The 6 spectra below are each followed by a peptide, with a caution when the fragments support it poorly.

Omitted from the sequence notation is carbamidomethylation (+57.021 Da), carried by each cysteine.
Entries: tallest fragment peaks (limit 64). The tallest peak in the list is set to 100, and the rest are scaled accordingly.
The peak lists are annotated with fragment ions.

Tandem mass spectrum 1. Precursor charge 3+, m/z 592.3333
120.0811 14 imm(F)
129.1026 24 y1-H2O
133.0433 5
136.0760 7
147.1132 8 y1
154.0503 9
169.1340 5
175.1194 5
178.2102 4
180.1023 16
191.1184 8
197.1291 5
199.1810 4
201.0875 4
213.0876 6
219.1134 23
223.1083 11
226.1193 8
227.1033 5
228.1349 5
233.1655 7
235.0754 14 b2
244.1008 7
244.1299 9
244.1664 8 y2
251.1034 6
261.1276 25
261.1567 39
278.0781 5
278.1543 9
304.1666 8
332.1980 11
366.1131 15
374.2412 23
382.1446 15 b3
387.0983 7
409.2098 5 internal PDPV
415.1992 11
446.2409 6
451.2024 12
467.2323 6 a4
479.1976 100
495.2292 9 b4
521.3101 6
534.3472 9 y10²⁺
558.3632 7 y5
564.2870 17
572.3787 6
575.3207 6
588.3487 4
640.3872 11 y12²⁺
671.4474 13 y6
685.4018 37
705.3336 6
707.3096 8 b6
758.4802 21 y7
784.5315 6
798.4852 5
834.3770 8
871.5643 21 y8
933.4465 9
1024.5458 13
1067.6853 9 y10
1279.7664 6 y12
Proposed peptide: SM[Oxidation]FIPDPVISLSVKPK with an M+1 precursor
ID confidence: 99%
Could also be: nothing close
Modifications: oxidation on M2 | Molecular formula: C82H136N18O23S | Intensity explained: 27% | Order taken from the database: S1-M2, P5-D6, P7-V8, S12-K14

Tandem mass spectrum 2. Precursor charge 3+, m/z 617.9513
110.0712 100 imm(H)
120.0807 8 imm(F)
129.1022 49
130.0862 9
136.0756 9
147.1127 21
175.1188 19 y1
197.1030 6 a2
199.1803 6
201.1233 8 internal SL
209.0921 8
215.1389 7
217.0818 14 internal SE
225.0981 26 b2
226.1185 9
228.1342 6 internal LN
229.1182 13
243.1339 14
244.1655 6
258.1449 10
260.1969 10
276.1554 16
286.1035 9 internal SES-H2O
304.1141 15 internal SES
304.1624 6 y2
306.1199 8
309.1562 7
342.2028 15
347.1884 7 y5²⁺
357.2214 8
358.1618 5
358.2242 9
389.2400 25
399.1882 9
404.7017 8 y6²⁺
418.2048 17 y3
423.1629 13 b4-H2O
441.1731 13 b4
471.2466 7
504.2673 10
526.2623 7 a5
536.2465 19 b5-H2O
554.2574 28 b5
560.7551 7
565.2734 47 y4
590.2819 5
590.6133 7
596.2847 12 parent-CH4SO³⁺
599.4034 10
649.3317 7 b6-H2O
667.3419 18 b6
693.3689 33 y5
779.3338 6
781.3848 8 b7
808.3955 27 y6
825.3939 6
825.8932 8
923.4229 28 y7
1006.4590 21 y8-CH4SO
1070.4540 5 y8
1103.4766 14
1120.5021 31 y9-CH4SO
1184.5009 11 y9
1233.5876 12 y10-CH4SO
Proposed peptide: HSESLLNM[Oxidation]DDKFNER with an M+1 precursor
ID confidence: 99%
Could also be: nothing close
Modifications: oxidation on M8 | Molecular formula: C76H119N23O29S | Intensity explained: 63% | Order taken from the database: H1-S2, E3-S4

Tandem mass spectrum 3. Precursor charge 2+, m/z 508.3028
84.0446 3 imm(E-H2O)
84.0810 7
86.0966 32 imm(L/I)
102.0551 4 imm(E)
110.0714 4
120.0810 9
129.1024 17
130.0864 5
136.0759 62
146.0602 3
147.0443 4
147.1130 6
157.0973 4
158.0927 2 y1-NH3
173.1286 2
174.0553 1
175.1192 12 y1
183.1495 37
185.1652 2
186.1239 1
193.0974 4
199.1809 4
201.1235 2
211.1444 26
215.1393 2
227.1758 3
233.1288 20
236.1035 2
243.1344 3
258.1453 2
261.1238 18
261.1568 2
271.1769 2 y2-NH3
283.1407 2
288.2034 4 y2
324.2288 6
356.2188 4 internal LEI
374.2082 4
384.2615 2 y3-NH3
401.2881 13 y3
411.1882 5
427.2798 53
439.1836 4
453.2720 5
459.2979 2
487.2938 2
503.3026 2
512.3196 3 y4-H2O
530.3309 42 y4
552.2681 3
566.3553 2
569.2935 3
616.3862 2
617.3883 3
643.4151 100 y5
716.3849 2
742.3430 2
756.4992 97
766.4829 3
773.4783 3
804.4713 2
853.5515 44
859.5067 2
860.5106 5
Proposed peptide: [Acetyl]-ELSLEIIR with an M+1 precursor
ID confidence: 90%
Could also be: nothing close
Modifications: acetylation on the N-terminus | Molecular formula: C45H79N11O15 | Intensity explained: 31% | Order taken from the database: E1-S3

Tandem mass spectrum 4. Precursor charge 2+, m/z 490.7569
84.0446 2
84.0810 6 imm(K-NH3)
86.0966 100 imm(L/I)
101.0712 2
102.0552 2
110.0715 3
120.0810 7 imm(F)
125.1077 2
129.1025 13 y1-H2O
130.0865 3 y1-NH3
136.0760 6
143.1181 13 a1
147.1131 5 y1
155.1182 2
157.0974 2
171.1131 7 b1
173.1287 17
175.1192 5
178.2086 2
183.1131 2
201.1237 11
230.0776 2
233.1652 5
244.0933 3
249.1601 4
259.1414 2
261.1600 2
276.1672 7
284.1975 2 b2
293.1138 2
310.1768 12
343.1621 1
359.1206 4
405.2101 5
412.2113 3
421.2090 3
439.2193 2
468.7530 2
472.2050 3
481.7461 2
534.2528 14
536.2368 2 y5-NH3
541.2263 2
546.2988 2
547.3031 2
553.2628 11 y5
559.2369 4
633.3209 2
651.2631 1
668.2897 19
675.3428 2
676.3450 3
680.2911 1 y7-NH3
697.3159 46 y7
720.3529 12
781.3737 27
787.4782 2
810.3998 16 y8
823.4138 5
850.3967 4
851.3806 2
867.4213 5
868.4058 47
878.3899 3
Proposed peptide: [Acetyl]-KIGSGFN[Deamidated]SK
ID confidence: 98%
Could also be: nothing close
Modifications: acetylation on the N-terminus and deamidation on N7 | Molecular formula: C43H69N11O15 | Precursor mass error: +1.8 ppm | Intensity explained: 46% | Order taken from the database: G3-S4, G5-S8

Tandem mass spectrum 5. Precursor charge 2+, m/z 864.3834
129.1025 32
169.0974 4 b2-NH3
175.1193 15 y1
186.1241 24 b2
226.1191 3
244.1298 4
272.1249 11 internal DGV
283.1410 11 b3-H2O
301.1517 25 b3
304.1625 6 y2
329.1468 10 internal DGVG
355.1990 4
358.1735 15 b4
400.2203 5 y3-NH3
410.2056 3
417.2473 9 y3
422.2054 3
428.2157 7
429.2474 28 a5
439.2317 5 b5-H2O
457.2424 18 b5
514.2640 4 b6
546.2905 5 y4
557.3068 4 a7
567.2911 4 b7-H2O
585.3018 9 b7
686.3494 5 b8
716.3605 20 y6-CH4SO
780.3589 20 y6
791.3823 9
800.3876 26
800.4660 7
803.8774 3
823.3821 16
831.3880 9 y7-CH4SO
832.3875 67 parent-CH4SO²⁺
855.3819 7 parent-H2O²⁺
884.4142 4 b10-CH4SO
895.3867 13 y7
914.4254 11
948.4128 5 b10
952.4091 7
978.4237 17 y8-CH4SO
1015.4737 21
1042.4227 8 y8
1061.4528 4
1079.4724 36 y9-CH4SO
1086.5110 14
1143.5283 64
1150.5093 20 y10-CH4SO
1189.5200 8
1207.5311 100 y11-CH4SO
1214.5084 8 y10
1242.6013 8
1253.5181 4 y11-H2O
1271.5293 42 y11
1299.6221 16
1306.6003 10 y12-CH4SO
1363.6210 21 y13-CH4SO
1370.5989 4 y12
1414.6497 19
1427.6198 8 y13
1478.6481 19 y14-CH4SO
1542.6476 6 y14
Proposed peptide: GKDGVGATM[Oxidation]DSM[Oxidation]ELER
ID confidence: 99%
Could also be: nothing close
Modifications: oxidation on M9 and oxidation on M12 | Molecular formula: C67H114N20O29S2 | Precursor mass error: +1.2 ppm | Intensity explained: 70% | Order taken from the database: G1-K2, S11-M12

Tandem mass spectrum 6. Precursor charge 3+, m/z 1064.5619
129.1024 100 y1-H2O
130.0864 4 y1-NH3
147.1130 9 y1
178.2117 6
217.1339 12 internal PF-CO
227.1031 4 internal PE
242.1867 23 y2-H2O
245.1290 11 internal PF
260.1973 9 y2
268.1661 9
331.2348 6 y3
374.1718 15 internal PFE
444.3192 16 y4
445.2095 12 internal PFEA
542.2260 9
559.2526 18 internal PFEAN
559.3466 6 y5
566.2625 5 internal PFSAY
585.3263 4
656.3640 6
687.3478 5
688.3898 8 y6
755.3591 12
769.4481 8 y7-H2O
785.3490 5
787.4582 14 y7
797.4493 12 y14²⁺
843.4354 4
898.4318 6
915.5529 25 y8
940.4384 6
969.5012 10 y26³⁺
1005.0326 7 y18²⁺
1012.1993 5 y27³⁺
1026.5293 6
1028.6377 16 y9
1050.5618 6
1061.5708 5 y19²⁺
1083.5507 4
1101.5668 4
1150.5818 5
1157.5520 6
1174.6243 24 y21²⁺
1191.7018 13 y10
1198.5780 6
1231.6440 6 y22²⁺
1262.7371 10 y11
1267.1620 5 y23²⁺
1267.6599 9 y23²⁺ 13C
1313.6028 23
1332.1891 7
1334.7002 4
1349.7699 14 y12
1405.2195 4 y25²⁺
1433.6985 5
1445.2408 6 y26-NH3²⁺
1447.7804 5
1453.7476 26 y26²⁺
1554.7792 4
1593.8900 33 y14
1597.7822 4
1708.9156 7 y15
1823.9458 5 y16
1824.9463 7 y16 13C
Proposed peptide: [Acetyl]-LKPFEANPELGKDDPFSAYIKVEDLALK with an M+2 precursor
ID confidence: 50%
Could also be: [Acetyl]-LKPFEAN[Deamidated]PELGKDDPFSAYIKVEDLALK with an M+1 precursor, 45%

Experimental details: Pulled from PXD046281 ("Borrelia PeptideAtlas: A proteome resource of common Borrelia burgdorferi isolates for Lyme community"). The sample derives from Borreliella burgdorferi. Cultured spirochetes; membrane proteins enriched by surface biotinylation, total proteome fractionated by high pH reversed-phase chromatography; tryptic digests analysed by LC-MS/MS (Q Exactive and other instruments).